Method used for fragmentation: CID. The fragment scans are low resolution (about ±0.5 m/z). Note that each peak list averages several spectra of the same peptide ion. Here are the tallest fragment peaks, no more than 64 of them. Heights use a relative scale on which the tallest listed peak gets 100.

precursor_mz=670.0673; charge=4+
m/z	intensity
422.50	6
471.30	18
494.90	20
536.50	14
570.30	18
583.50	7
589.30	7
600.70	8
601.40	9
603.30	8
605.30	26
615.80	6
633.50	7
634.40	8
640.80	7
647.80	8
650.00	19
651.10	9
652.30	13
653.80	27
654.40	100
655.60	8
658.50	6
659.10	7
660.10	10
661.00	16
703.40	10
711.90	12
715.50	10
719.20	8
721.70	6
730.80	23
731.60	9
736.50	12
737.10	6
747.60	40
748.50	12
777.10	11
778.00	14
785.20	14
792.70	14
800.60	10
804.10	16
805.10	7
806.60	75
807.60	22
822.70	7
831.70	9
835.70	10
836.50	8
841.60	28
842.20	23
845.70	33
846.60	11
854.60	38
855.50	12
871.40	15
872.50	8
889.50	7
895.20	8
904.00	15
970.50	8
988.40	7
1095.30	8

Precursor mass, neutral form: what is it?
Neutral mass = 4 × (m/z − 1.00728) = 2676.240 Da.

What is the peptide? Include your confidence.
FLSHC[Carbamidomethyl]LLVTLAC[Carbamidomethyl]HHPGDFTPAM[Oxidation]H - 0.99

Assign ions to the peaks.
471.30: y4; 494.90: y9^2; 536.50: b9^2 or y14^3; 640.80: y17^3; 711.90: y12^2; 719.20: y6; 747.60: y13^2; 777.10: b13^2; 804.10: y14^2; 806.60: y21^3; 845.70: b14^2; 854.60: y15^2; 871.40: b7; 872.50: b7 M+1; 904.00: y16^2; 970.50: b8; 988.40: y9

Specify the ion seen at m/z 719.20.
The peak at m/z 719.20 is the ion y6, which here means the last 6 residues (FTPAMH), charge 1+.

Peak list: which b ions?
b7, b8, b13 and b14.